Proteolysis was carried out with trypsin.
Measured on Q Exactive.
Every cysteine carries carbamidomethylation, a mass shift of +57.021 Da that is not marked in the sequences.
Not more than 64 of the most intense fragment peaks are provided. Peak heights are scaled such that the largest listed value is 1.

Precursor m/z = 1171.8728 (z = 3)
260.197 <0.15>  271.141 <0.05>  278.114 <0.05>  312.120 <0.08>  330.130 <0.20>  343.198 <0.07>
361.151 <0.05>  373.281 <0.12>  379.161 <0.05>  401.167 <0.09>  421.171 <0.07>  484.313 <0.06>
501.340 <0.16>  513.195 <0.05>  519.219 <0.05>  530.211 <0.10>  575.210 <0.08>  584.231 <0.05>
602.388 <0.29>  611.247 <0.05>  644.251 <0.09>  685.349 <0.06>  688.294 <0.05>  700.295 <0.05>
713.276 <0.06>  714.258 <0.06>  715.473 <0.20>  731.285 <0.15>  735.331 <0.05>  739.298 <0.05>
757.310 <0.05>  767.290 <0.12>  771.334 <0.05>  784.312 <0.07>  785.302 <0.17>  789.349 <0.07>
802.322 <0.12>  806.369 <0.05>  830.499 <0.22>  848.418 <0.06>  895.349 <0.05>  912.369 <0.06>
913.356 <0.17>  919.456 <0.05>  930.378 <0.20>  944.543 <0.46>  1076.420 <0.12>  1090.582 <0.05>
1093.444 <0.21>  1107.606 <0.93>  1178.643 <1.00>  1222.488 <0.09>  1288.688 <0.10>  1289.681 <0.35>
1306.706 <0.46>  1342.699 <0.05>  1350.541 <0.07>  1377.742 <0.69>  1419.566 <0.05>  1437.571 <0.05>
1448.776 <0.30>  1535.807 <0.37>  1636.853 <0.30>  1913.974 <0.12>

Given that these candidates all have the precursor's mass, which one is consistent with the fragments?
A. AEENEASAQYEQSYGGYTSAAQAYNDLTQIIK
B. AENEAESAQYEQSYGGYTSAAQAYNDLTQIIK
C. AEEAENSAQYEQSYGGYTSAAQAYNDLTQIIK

C
b and y ions that find a matching peak: 24 for A, 23 for B and 26 for C.

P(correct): 0.99
Assigned peaks: 1178.643 = y10; 1107.606 = y9; 1377.742 = y12; 1306.706 = y11; 944.543 = y8; 1535.807 = y14; 1289.681 = y11-17; 1448.776 = y13; 1636.853 = y15; 602.388 = y5; 830.499 = y7; 1093.444 = b10; 330.130 = b3; 930.378 = b9; 715.473 = y6; 785.302 = b8-17; 913.356 = b9-17; 501.340 = y4; 260.197 = y2; 731.285 = b7; 1913.974 = y18; 373.281 = y3; 1076.420 = b10-17; 802.322 = b8; 530.211 = b5; 1288.688 = y11-18; 401.167 = b4; 1222.488 = b11; 644.251 = b6; 312.120 = b3-18; 343.198 = internal LTQ; 1350.541 = b12; 784.312 = b8-18; 421.171 = internal QYE; 912.369 = b9-18; 713.276 = b7-18; 484.313 = y4-17; 714.258 = b7-17; 1437.571 = b13; 1419.566 = b13-18; 271.141 = internal AAQ; 379.161 = internal QSY; 361.151 = internal QSY-18; 278.114 = internal YN; 1090.582 = y9-17